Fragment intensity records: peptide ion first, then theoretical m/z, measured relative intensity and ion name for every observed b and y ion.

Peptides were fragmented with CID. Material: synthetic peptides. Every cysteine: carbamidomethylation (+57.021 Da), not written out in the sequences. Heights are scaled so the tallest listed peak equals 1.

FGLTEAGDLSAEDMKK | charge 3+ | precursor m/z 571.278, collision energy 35
205.10[0.07] b2
318.18[0.05] b3
361.18[0.01] y6++
404.70[0.02] y7++
406.25[0.02] y3
419.23[0.03] b4
461.24[0.05] y8++
518.75[0.01] y9++
521.28[0.01] y4
547.26[0.09] y10++
548.27[0.03] b5
582.78[0.15] y11++
647.30[0.31] y12++
650.32[0.02] y5
697.83[1.00] y13++
721.35[0.02] y6
754.37[0.60] y14++
782.88[0.40] y15++
783.36[0.17] b15++
791.36[0.06] b8
808.39[0.04] y7
921.47[0.01] y8

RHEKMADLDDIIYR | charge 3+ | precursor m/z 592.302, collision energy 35
175.12[0.05] y1
226.14[0.01] y3++
276.16[0.06] b4++
282.68[0.04] y4++
294.17[0.19] b2
338.18[0.22] y2
340.19[0.02] y5++
341.68[0.16] b5++
377.19[0.18] b6++
397.71[0.06] y6++
423.21[0.20] b3
434.71[0.75] b7++
451.27[0.58] y3
454.25[0.03] y7++
491.25[0.59] b8++
547.28[0.05] y9++
548.76[0.70] b9++
551.30[0.26] b4
564.35[0.73] y4
606.28[0.35] b10++
612.80[0.06] y10++
662.82[0.37] b11++
676.85[0.07] y11++
679.38[0.73] y5
682.35[0.11] b5
719.36[0.13] b12++
741.37[0.07] y12++
753.38[0.08] b6
794.40[1.00] y6
800.89[0.08] b13++
809.90[0.17] y13++
868.41[0.11] b7
907.49[0.68] y7
981.49[0.05] b8
1022.52[0.29] y8
1093.55[0.20] y9
1096.52[0.02] b9
1224.59[0.06] y10

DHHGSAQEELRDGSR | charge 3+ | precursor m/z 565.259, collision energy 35
253.09[0.21] b2
319.17[0.08] y3
352.20[0.09] y6++
390.15[0.04] b3
416.72[0.04] y7++
481.24[0.44] y8++
534.21[0.01] b5
545.27[0.02] y9++
580.79[0.01] y10++
624.30[0.08] y11++
630.79[0.01] b11++
652.81[0.66] y12++
688.30[0.04] b12++
721.34[1.00] y13++
760.33[0.03] b14++
991.39[0.01] b9

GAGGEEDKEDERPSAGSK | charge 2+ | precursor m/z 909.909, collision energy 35
291.17[0.01] y3
362.20[0.01] y4
372.15[0.01] b5
449.24[0.01] y5
501.19[0.02] b6
546.29[0.14] y6
602.30[0.05] y11++
616.22[0.13] b7
659.82[0.04] y12++
685.79[0.03] b13++
702.39[0.16] y7
724.34[0.05] y13++
729.31[0.01] b14++
744.32[0.07] b8
764.83[0.02] b15++
788.86[0.03] y14++
793.34[0.04] b16++
817.37[0.06] y15++
831.43[0.92] y8
836.86[0.22] b17++
845.88[1.00] y16++
873.36[0.11] b9
881.40[0.03] y17++
946.46[0.18] y9
988.39[0.80] b10
1075.50[0.18] y10
1117.43[0.13] b11
1203.60[0.39] y11
1273.53[0.20] b12
1318.62[0.11] y12
1447.67[0.04] y13
1528.65[0.02] b15

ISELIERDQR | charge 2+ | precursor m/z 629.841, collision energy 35
303.18[0.57] y2
330.17[0.01] b3
418.20[0.01] y3
443.25[0.01] b4
465.26[0.04] y7++
556.33[0.01] b5
574.31[0.03] y4
841.48[0.01] b7
956.50[1.00] b8
1084.56[0.02] b9

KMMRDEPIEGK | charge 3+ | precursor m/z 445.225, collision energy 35
167.09[0.01] y3++
204.13[0.30] y2
272.16[0.03] y5++
274.15[0.01] b4++
331.66[0.04] b5++
333.18[0.01] y3
396.18[0.09] b6++
501.25[0.05] b8++
537.77[0.26] y9++
543.31[0.14] y5
547.28[0.01] b4
565.77[0.41] b9++
594.28[0.04] b10++
603.29[1.00] y10++
672.36[0.03] y6
791.35[0.02] b6

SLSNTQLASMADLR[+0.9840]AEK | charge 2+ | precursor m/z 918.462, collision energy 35
347.19[0.22] y3
402.20[0.04] b4
467.74[0.02] y8++
503.25[0.03] b5
504.28[0.17] y4
511.25[0.02] y9++
546.77[0.03] y10++
603.31[0.04] y11++
617.36[0.14] y5
631.30[0.08] b6
717.87[0.01] y13++
732.39[0.34] y6
744.39[0.28] b7
745.37[0.03] b14++
774.89[0.03] y14++
780.89[0.09] b15++
803.43[0.52] y7
815.43[0.34] b8
818.40[0.23] y15++
845.41[0.06] b16++
902.46[0.12] b9
934.47[0.28] y8
1021.50[1.00] y9
1033.50[0.15] b10
1092.54[0.76] y10
1104.54[0.15] b11
1205.62[0.53] y11
1219.56[0.14] b12
1332.65[0.10] b13
1333.68[0.23] y12
1434.73[0.18] y13
1489.73[0.26] b14
1548.77[0.05] y14
1560.77[0.05] b15
1635.80[0.04] y15
1689.81[0.11] b16